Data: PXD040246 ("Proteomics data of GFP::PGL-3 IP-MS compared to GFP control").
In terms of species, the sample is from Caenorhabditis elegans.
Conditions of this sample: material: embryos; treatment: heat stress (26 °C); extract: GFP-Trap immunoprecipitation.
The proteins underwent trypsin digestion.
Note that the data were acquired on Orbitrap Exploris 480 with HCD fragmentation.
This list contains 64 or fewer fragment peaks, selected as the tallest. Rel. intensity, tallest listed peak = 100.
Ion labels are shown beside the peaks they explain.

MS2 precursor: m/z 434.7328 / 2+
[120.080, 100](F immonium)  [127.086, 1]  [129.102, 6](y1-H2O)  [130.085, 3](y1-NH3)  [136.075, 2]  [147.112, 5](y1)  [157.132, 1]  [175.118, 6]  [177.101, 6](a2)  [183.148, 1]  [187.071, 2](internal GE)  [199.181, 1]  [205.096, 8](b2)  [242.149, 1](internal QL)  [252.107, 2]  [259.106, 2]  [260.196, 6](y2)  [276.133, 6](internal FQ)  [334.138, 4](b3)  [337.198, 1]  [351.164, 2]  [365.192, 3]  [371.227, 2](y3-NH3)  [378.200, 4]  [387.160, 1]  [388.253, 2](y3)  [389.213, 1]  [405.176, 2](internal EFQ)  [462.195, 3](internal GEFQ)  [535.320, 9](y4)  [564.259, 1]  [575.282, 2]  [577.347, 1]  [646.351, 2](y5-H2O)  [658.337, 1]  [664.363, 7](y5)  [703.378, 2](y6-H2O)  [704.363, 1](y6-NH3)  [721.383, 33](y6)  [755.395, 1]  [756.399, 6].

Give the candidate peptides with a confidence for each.
FGEFQLK (prob. 0.99)

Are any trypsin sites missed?
Missed sites: 0.

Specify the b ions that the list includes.
b2 and b3.

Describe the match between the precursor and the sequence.
Since the calculated m/z is 434.7318, the error works out to +2.3 ppm.